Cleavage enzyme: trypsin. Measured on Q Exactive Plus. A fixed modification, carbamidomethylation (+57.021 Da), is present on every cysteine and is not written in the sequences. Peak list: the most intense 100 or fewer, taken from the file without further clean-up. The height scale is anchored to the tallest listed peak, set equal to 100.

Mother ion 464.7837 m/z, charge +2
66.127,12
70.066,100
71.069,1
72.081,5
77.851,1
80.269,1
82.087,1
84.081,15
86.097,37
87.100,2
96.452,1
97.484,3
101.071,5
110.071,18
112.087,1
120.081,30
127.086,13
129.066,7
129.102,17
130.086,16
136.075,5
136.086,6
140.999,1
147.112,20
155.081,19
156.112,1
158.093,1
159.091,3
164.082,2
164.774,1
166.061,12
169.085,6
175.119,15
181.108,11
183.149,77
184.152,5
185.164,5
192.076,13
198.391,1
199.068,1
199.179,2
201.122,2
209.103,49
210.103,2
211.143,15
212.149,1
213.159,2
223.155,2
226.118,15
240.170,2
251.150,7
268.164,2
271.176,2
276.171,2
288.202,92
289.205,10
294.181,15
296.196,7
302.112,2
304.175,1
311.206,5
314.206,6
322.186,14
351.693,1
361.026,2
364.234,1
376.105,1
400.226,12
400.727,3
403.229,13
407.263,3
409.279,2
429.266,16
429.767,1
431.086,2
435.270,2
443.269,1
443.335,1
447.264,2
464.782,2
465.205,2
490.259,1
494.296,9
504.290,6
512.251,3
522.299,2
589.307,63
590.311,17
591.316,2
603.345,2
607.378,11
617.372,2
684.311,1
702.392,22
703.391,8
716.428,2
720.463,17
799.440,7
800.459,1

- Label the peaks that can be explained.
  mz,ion
147.11,y1
294.18,y2
407.26,y3
494.30,y4
607.38,y5
720.46,y6
429.27,y7 2+
209.10,b2
322.19,b3
435.27,b4
522.30,b5
129.10,y1-H2O
130.09,y1-NH3
276.17,y2-H2O
304.18,b3-H2O
504.29,b5-H2O
617.37,b6-H2O
181.11,a2
464.78,parent 2+
296.20,int LLS-H2O
314.21,int LLS
364.23,int HLL
84.08,immonium K-NH3
86.10,immonium L/I
110.07,immonium H
120.08,immonium F
87.10,immonium L/I iso1
429.77,y7 2+ iso1

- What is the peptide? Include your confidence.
  AHLLSLFK
Reliability: almost certain, 99%

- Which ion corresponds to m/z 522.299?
  m/z 522.299 represents b5, namely the first 5 residues (AHLLS), charge 1+.